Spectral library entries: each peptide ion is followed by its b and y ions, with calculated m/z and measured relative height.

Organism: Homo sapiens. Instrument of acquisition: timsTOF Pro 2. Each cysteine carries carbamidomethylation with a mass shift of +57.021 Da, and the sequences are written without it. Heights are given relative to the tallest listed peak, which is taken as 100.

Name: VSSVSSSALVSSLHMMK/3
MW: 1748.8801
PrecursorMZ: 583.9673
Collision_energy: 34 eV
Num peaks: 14
274.14 84 b3
409.19 64 y3
546.25 64 y4
659.34 71 y5
689.35 45 y13(2+)
746.37 81 y6
782.40 70 y15(2+)
833.40 100 y7
932.47 69 y8
1045.55 18 y9
1116.59 9 y10
1203.62 40 y11
1290.65 21 y12
1377.69 11 y13

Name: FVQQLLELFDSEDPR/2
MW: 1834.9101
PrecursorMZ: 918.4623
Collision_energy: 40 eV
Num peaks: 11
247.14 70 b2
503.26 81 b4
516.24 32 y4
603.27 26 y5
718.30 37 y6
729.43 100 b6
971.56 51 b8
978.45 26 y8
1107.50 43 y9
1118.62 47 b9
1220.58 63 y10

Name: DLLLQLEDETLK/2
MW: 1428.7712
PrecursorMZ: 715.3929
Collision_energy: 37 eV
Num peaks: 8
342.20 56 b3
583.34 38 b5
605.31 81 y5
734.36 52 y6
847.44 58 y7
975.50 43 y8
1088.58 100 y9
1201.67 10 y10